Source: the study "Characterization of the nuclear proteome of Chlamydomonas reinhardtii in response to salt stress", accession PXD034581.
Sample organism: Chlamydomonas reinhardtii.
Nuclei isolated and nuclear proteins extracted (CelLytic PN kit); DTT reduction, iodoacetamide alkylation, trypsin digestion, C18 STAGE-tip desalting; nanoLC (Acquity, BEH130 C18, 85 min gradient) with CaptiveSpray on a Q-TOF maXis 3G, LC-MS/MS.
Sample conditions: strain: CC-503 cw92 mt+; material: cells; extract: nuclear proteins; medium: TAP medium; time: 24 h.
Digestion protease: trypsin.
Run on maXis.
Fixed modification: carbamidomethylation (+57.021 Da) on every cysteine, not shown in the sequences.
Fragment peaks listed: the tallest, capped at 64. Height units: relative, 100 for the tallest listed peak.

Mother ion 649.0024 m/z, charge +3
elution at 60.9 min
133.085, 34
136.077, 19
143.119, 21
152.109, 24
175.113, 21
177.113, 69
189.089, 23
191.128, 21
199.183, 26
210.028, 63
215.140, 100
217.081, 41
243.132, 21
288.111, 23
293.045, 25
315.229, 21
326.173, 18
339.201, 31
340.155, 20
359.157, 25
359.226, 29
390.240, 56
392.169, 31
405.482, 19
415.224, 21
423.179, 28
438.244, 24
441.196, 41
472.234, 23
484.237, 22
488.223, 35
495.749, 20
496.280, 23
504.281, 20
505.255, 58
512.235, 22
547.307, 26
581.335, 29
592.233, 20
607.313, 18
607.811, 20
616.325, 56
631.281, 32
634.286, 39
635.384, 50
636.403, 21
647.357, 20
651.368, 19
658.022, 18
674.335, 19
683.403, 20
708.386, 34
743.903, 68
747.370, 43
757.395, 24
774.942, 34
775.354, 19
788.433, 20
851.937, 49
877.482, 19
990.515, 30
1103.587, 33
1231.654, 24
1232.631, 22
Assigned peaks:
| m/z | ion |
|---|---|
| 215.140 | a2 |
| 743.903 | y13^2 |
| 505.255 | y4 |
| 616.325 | y10^2 |
| 851.937 | y15^2 |
| 747.370 | y6 |
| 217.081 | TD internal |
| 441.196 | b4-18 |
| 634.286 | y5 |
| 488.223 | y4-17 |
| 708.386 | y12^2 |
| 1103.587 | y9 |
| 392.169 | y3 |
| 990.515 | y8 |
| 359.157 | TDAA internal |
| 438.244 | y7^2 |
| 1231.654 | y10 |
| 189.089 | TD-28 internal |
| 512.235 | b5-18 |
| 243.132 | b2 |
| 607.811 | y10-17^2 |
| 647.357 | b12-18^2 |
| 495.749 | y8^2 |
| 607.313 | y10-18^2 |
| 326.173 | b3-18 |
Call: ELTDAAIQLDKLELCGR
Confidence: confident, 99%
Modified residues: only the fixed ones
Calculated mass: 1943.9986 Da
Precursor mass error: -6.8 ppm
Intensity explained: 46%
Bonds covered: 11 of 16
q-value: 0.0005
Taxon: Chlamydomonas reinhardtii
Measured neutral mass: 1943.985 Da